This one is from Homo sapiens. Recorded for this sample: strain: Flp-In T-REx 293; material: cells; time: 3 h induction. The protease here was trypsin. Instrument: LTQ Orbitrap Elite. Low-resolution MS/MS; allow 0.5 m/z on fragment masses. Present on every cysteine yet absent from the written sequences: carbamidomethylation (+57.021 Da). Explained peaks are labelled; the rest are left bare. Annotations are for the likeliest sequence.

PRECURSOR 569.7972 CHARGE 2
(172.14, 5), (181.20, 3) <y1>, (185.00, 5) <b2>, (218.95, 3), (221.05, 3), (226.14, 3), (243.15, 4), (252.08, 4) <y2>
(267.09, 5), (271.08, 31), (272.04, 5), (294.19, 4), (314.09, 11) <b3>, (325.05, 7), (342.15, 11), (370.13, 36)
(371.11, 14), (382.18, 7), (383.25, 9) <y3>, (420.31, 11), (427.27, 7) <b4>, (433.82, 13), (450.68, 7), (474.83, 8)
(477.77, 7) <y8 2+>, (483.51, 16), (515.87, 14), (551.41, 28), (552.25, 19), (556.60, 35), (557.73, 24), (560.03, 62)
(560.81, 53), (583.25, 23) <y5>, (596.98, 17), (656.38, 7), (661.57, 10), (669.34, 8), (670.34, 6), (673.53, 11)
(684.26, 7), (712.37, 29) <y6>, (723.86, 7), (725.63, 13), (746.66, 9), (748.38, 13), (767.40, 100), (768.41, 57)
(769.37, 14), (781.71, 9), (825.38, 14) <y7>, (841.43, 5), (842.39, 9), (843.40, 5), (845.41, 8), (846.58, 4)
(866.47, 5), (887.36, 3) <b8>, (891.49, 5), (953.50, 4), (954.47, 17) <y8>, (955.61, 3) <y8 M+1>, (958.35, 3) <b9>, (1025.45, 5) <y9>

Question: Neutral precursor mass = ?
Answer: Applying (m/z − 1.00728) × 2 yields 1137.580 Da.

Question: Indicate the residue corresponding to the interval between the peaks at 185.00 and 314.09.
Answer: Delta = 129.09; match: glutamate (E) (residue mass 129.04).

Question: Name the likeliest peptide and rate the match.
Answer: IAEIEAEMAR[Label:13C(6)] - 99%

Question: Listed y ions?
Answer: y1, y2, y3, y5, y6, y7, y8 and y9.

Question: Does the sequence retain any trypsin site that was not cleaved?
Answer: Count: 0.